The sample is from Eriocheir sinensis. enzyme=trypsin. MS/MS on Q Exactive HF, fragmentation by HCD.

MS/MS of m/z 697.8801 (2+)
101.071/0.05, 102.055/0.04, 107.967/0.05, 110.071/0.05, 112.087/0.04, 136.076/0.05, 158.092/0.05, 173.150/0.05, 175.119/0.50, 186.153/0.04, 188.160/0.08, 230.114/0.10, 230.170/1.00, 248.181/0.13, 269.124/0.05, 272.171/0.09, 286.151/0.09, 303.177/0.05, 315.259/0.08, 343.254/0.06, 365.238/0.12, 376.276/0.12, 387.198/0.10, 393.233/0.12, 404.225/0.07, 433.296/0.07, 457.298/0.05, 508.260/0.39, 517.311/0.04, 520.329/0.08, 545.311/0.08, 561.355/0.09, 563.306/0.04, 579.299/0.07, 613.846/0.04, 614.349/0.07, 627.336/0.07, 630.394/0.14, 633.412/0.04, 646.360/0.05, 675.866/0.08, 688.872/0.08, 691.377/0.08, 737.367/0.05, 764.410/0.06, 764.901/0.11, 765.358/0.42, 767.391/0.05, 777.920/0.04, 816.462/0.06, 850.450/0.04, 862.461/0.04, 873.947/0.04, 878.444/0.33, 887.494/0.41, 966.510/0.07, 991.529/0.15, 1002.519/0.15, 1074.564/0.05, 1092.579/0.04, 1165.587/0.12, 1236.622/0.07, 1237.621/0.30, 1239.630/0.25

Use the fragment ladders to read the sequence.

The precursor appears at m/z 697.8801 with charge 2+; its neutral mass is 1393.746 Da.

y ions: C-terminus first, starting mass water plus a proton (19.018):
y1 175.119: +156.101 = R
y2 303.177: +128.058 = Q
y3 404.225: +101.048 = T
y4 517.311: +113.086 = L/I
y5 630.394: +113.083 = L/I
y(n) 816.462: +186.068 = perhaps W, or A + D, or E + G (order unknown)
y(n) 887.494: +71.032 = A
y(n) 1002.519: +115.025 = D
From: last y ion; to: whole peptide (MH+); difference: 392.23 = Y with the terminal +229.16

The b series is read from the N-terminus and starts from a proton (1.007):
b1 393.233: +392.226 = Y with the terminal +229.16
b2 508.260: +115.027 = D
b3 579.299: +71.039 = A
b5 765.358: +186.059 = perhaps A + D, or E + G (order unknown)
b6 878.444: +113.086 = L/I
b7 991.529: +113.085 = L/I
b8 1092.579: +101.050 = T
Step from the final b ion to the whole peptide (MH+ - H2O): 284.16 = perhaps Q + R (order unknown)

The steps fix [+229.1629]-YDA[186.059 Da]LLTQR, where a mass stands for residues that they leave open. Leu and Ile weigh the same, so both are written L.

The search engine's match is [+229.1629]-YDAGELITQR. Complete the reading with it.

The gap of 186.059 is GE, calculated 186.064.
The peptide's calculated mass is 1393.740 Da.

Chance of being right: 0.99
Peak annotations: 230.170 intact tag; 175.119 y1; 765.358 b5; 887.494 y8; 508.260 b2; 878.444 b6; 991.529 b7; 1002.519 y9; 630.394 y5; 365.238 a1; 393.233 b1; 387.198 y3-NH3; 230.114 internal TQ; 286.151 y2-NH3; 688.872 parent-H2O++; 579.299 b3; 404.225 y3; 816.462 y7; 737.367 a5; 158.092 y1-NH3; 101.071 imm. Q; 303.177 y2; 1074.564 b8-H2O; 136.076 imm. Y; 1092.579 b8; 112.087 imm. R-NH3; 850.450 a6; 102.055 imm. E; 517.311 y4